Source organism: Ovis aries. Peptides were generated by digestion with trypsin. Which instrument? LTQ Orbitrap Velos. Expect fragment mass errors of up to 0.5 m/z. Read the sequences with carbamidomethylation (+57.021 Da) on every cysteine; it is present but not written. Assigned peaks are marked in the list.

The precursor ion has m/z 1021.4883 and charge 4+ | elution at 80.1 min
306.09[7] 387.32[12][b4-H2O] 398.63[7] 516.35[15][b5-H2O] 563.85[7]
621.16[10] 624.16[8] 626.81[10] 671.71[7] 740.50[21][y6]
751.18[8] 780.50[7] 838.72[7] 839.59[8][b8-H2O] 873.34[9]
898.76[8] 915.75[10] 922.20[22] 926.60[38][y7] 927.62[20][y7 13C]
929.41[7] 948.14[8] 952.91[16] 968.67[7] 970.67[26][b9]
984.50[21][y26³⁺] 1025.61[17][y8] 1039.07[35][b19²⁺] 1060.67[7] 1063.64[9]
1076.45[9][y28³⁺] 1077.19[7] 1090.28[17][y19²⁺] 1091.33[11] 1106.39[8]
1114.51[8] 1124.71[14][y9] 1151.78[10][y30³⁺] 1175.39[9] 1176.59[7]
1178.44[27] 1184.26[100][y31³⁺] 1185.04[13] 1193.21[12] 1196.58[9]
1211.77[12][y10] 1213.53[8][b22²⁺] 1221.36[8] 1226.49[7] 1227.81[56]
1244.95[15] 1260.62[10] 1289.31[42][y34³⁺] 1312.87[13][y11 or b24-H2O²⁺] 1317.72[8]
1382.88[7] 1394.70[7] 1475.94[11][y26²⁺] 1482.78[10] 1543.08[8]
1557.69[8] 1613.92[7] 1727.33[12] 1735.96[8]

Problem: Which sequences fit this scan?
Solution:
1) AFSVEPLLIYPTHYTGDDGYVSDTETSVVWNNEHVK, probability 0.99

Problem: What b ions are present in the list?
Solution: b9, b19 and b22.

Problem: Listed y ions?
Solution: y6, y7, y8, y9, y10, y19, y26, y28, y30, y31 and y34.